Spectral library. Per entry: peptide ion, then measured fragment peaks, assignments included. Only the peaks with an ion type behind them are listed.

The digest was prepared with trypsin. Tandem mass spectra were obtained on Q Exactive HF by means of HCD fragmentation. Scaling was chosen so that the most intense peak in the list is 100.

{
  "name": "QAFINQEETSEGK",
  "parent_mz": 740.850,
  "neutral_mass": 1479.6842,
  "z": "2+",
  "peak_list": {"101.071": [35, "a1"], "102.055": [13, "imm. E"], "120.081": [100, "imm. F"], "129.102": [35, "y1-H2O"], "147.113": [40, "y1"], "172.108": [41, "a2"], "182.093": [40, "b2-H2O"], "200.103": [68, "b2"], "204.135": [60, "y2"], "228.135": [13, "internal IN"], "329.160": [15, "b3-H2O"], "330.144": [30, "b3-NH3"], "333.178": [13, "y3"], "347.170": [66, "b3"], "420.210": [17, "y4"], "442.245": [13, "b4-H2O"], "521.257": [16, "y5"], "779.341": [34, "y7"], "1021.445": [68, "y9"], "1134.528": [26, "y10"]}
}
Probability: 99%

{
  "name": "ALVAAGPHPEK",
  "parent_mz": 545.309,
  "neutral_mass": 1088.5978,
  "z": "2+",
  "peak_list": {"102.055": [8, "imm. E"], "110.072": [12, "imm. H"], "129.102": [10, "y1-H2O"], "130.086": [3, "y1-NH3"], "143.118": [15, "internal VA-CO"], "147.113": [16, "y1"], "157.134": [90, "a2"], "171.113": [17, "internal VA"], "185.129": [100, "b2"], "227.102": [6, "internal PE"], "235.118": [6, "internal PH"], "284.197": [31, "b3"], "292.140": [8, "internal GPH"], "363.178": [12, "internal AGPH"], "373.208": [35, "y3"], "510.267": [4, "y4"], "607.321": [7, "y5"], "664.342": [25, "y6"], "735.380": [40, "y7"], "806.416": [64, "y8"], "905.485": [31, "y9"]}
}
Probability: 99%